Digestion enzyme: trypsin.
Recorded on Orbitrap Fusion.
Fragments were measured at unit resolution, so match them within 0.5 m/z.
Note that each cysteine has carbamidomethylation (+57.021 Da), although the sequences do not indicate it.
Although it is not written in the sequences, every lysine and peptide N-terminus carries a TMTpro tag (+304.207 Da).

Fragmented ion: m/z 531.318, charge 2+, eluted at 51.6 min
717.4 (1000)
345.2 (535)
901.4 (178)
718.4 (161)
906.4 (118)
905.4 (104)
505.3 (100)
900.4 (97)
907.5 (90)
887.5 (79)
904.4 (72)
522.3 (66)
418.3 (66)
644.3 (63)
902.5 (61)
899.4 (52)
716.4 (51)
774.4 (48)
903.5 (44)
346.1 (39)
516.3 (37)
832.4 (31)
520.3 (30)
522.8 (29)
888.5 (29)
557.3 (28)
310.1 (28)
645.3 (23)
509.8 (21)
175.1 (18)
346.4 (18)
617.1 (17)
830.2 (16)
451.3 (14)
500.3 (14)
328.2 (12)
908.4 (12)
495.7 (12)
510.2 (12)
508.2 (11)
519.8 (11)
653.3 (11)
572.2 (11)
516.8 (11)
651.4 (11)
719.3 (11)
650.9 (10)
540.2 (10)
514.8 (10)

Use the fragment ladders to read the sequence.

The precursor ion (m/z 531.318, charge 2+) has a neutral mass of 1060.621 Da.

With water plus a proton (19.018) as the starting point, the y ladder from the C-terminus reads:
y1 175.1: +156.1 = R
y3 345.2: +170.1 = a gap, perhaps A + V, or G + L/I
y5 557.3: +212.1 = a gap, perhaps D + P, or L/I + V
y6 644.3: +87.0 = S
Difference between MH+ and the last y ion: 417.3 = L/I with the terminal +304.21

b ions, from the N-terminus, starting at a proton (1.007):
b1 418.3: +417.3 = L/I with the terminal +304.21
b2 505.3: +87.0 = S
b4 717.4: +212.1 = a gap, perhaps D + P, or L/I + V
b5 774.4: +57.0 = G
b6 887.5: +113.1 = L/I
MH+ - H2O - last b ion: 156.1 = R

Combined: LS<212.1>GLR. These steps give only the mass of each gap. Mass does not tell L from I, so L stands for either.

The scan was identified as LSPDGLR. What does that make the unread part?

Gap 212.1 -> PD (212.080)
Calculated mass 1060.620 Da; observed 1060.621 Da.

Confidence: near certain, 98%
Fragment ions: 175.1: y1 | 345.2: y3 | 418.3: b1 | 505.3: b2 | 522.3: parent-H2O^2 | 557.3: y5 | 644.3: y6 | 645.3: y6 iso1 | 717.4: b4 | 718.4: b4 iso1 | 774.4: b5 | 887.5: b6 | 888.5: b6 iso1